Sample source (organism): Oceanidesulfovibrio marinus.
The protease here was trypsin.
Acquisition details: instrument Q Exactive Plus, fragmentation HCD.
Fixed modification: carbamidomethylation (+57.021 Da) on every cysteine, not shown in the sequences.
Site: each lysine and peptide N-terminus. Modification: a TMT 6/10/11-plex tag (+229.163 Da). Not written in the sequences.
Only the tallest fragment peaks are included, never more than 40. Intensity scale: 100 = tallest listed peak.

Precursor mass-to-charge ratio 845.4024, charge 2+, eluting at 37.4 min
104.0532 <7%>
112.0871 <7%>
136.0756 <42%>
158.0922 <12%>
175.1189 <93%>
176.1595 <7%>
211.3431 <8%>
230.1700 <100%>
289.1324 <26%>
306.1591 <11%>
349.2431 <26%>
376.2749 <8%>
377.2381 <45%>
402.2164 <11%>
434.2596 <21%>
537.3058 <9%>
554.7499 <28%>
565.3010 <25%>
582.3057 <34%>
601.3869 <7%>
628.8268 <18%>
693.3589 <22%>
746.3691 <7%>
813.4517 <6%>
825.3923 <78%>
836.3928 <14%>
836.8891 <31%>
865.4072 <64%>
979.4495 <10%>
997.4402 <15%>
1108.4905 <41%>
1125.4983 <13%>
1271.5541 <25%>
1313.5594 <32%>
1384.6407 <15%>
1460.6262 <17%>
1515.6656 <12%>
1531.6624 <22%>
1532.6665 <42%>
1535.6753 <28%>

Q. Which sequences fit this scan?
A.
- FGMQGDNEYLMR (99%)

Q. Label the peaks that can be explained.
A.
- 230.1700: tag ion
- 175.1189: y1
- 825.3923: y6
- 865.4072: b6
- 377.2381: b1
- 136.0756: imm Y
- 1108.4905: b8
- 582.3057: y4
- 1313.5594: y11
- 836.8891: precursor-17^2
- 289.1324: y2-17
- 349.2431: a1
- 565.3010: b3
- 1271.5541: b9
- 693.3589: b4
- 434.2596: b2
- 1384.6407: b10
- 997.4402: y8
- 836.3928: precursor-18^2
- 1125.4983: y9
- 158.0922: y1-17
- 402.2164: y3-17
- 306.1591: y2
- 979.4495: b7
- 537.3058: a3
- 112.0871: imm R-17
- 104.0532: imm M

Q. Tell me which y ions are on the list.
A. y1, y2, y4, y6, y8, y9 and y11.

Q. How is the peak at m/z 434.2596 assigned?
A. m/z 434.2596 corresponds to b2, i.e. the first 2 residues (FG), charge 1+.